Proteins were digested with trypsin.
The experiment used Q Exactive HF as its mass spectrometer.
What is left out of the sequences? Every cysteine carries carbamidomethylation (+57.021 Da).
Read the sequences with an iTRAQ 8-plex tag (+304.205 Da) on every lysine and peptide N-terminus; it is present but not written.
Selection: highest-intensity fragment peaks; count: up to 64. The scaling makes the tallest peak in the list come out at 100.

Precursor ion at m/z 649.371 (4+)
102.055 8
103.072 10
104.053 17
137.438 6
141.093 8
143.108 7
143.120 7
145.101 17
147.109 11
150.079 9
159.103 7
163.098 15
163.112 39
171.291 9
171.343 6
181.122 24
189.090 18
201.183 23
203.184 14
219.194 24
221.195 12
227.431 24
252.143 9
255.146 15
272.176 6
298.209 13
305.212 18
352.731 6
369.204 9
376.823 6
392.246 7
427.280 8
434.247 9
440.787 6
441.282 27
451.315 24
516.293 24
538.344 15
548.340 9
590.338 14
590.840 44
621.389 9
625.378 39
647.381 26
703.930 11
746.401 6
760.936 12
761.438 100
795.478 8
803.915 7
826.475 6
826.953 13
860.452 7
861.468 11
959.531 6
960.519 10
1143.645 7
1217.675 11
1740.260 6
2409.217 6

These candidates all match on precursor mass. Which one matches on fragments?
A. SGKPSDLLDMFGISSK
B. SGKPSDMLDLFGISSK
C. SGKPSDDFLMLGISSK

Answer: A
Matches (b and y ions) = 11 for A, 8 for B and 7 for C.

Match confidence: 0.99
Matched peaks: immonium M (104.053); cleaved tag (305.212); b1 (392.246); b3(2+) (441.282); y1 (451.315); y2 (538.344); b6(2+) (590.840); y3 (625.378); b7(2+) (647.381); b8(2+) (703.930); b9(2+) (761.438); y5 (795.478); b10(2+) (826.953)